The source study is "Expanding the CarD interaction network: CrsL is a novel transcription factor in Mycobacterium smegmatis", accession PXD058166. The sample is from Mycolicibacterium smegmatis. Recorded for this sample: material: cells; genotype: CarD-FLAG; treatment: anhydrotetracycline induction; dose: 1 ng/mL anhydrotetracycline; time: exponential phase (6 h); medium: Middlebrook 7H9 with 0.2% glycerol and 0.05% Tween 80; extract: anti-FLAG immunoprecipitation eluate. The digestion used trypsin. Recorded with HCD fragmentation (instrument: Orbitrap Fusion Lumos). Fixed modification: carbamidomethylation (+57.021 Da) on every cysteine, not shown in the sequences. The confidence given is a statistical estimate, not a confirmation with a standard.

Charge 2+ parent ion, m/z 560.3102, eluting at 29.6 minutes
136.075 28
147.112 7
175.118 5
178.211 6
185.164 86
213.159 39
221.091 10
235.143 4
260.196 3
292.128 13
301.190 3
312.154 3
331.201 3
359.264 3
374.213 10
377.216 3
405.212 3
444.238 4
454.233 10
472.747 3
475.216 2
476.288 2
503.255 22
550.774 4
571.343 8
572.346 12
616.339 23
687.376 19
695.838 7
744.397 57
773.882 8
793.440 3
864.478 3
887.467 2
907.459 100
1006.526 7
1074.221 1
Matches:
1) IVYGALEQAR (confidence 99%)
Theoretical neutral mass: 1118.6084 Da | Precursor mass error: -2.3 ppm | Share of listed intensity explained: 82% | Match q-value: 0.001 | Protein: Small ribosomal subunit protein uS7 (rpsG, A0QS97) | Location: 42-51 | Taxon: Mycolicibacterium smegmatis | Residues whose order the peaks leave open: Q8-A9
Annotated peaks:
136.075 28 imm Y
147.112 7 unknown
175.118 5 y1+
178.211 6 unknown
185.164 86 a2+
213.159 39 b2+
221.091 10 YG internal
235.143 4 unknown
260.196 3 unknown
292.128 13 YGA internal
301.190 3 unknown
312.154 3 unknown
331.201 3 unknown
359.264 3 unknown
374.213 10 y3+
377.216 3 unknown
405.212 3 YGAL internal
444.238 4 unknown
454.233 10 y8++
472.747 3 unknown
475.216 2 unknown
476.288 2 unknown
503.255 22 y4+
550.774 4 unknown
571.343 8 unknown
572.346 12 unknown
616.339 23 y5+
687.376 19 y6+
695.838 7 unknown
744.397 57 y7+
773.882 8 unknown
793.440 3 unknown
864.478 3 unknown
887.467 2 unknown
907.459 100 y8+
1006.526 7 y9+
1074.221 1 unknown